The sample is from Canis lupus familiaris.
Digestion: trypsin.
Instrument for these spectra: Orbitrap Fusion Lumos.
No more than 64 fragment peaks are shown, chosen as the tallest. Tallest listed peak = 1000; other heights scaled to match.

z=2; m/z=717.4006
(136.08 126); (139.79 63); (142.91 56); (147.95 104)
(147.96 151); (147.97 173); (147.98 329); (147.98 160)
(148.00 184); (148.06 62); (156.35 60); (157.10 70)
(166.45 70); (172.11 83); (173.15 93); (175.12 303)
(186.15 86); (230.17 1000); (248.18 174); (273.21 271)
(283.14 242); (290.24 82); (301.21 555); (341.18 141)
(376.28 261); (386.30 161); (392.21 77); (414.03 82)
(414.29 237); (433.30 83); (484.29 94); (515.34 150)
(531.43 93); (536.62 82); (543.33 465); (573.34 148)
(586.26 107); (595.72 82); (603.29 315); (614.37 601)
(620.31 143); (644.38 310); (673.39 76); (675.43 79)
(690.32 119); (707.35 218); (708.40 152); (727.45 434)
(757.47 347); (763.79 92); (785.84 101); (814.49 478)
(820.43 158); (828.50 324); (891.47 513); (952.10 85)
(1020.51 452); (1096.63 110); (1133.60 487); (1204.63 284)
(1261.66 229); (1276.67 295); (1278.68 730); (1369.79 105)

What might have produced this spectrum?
{"(+229.16)-AIEAISPGQYR": "very strong"}

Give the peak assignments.
175.12 → y1
620.31 → y5
707.35 → y6
820.43 → y7
891.47 → y8
1020.51 → y9
1133.60 → y10
301.21 → b1
414.29 → b2
543.33 → b3
614.37 → b4
727.45 → b5
814.49 → b6
1096.63 → b9
603.29 → y5-NH3
690.32 → y6-NH3
273.21 → a1
386.30 → a2
515.34 → a3
708.40 → p-H2O 2+
283.14 → internal-PGQ
136.08 → imm(Y)
230.17 → intact tag

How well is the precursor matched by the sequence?
That is an error of -0.7 ppm, since the calculated m/z is 717.4011.

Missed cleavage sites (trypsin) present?
None.